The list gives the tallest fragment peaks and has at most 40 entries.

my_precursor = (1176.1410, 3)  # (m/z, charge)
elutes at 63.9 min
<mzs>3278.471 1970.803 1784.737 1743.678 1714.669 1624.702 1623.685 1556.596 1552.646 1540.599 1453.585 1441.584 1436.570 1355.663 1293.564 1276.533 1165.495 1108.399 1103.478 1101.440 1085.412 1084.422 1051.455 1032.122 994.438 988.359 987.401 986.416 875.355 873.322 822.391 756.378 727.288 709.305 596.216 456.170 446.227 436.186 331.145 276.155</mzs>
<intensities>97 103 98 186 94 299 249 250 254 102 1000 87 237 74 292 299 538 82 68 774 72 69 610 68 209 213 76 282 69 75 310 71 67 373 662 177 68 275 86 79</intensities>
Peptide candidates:
* IGGDGNNKDDDPNEDWC(cam)AVC(cam)QNGGDLLC(cam)C(cam)EK via the M+1 peak (strong)
Mods: carbamidomethylation on C17, carbamidomethylation on C20, carbamidomethylation on C28 and carbamidomethylation on C29; Calculated monoisotopic mass: 3524.3973 Da; Matched intensity: 81%; Taxon: Homo sapiens; Precursor neutral mass: 3525.401 Da (M+1 peak); Residues the ladder does not order: I1-K8, P12-E14, W16-C17, G24-D25, E30-K31
Explained peaks:
276.155 y2
331.145 int(C(cam)AV)
436.186 y3
456.170 int(DPNE)
596.216 y4
709.305 y5
727.288 y12++
756.378 b8
822.391 y6
986.416 b10
987.401 b18++
994.438 y8
1051.455 y9
1084.422 b11-NH3
1101.440 b11
1108.399 b20-NH3++
1165.495 y10
1276.533 y11-NH3
1293.564 y11
1436.570 y12-NH3
1441.584 b14
1453.585 y12
1552.646 y13
1556.596 b15
1623.685 y14

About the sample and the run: The analysed material came from Homo sapiens. Conditions of this sample: strain: U2OS; treatment: hydroxyurea; time: 2 h; extract: His10-SUMO-2 conjugate purification (denaturing). Digested with trypsin. Fragmentation by HCD.